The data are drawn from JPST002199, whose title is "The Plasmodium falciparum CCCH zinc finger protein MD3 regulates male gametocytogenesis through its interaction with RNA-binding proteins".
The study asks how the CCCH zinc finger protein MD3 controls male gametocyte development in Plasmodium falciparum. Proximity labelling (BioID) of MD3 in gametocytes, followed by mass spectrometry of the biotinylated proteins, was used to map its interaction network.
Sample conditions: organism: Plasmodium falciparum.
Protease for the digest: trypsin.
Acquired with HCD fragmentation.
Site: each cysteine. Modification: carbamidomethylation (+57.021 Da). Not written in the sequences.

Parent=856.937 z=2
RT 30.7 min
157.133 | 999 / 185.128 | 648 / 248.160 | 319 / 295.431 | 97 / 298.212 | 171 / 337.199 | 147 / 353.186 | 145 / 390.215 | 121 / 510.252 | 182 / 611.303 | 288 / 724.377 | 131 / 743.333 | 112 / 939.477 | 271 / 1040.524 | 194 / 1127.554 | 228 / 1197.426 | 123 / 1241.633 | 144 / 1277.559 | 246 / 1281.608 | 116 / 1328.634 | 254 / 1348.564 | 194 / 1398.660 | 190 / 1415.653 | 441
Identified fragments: [(248.160, "y2"), (510.252, "y4"), (611.303, "y5"), (939.477, "y8"), (1040.524, "y9"), (1127.554, "y10"), (1328.634, "y12"), (1415.653, "y13"), (185.128, "b2"), (298.212, "b3"), (157.133, "a2")]
ID: AIISSNSTTNLTFDTK - 99%
Mods: none; Calculated monoisotopic mass: 1711.8628 Da; Share of listed intensity explained: 69%; Bonds covered: 9 of 15; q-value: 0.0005